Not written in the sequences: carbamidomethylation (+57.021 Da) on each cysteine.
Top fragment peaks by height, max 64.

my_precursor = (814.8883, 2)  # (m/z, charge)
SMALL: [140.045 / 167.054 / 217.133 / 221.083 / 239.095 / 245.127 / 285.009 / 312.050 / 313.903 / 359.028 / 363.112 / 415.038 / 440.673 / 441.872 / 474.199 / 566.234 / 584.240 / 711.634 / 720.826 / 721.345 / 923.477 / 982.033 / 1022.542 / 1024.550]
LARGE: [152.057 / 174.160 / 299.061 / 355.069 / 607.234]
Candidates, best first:
  SVAQWHTLVPFNDD | 60%
Precursor neutral mass: 1627.762 Da
Annotation:
* 363.112 = y3
* 607.234 = y5
* 923.477 = b8
* 1022.542 = b9

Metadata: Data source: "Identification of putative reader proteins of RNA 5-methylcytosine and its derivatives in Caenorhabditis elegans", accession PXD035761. Sample organism: Caenorhabditis elegans. Sample conditions: material: whole worm lysate, RNA bait pulldown; time: gravid adult; medium: NGM plates with E. coli HB101. The protease here was trypsin. Instrument for these spectra: Q Exactive. The software merged each recognised isotope cluster into one peak at charge 1.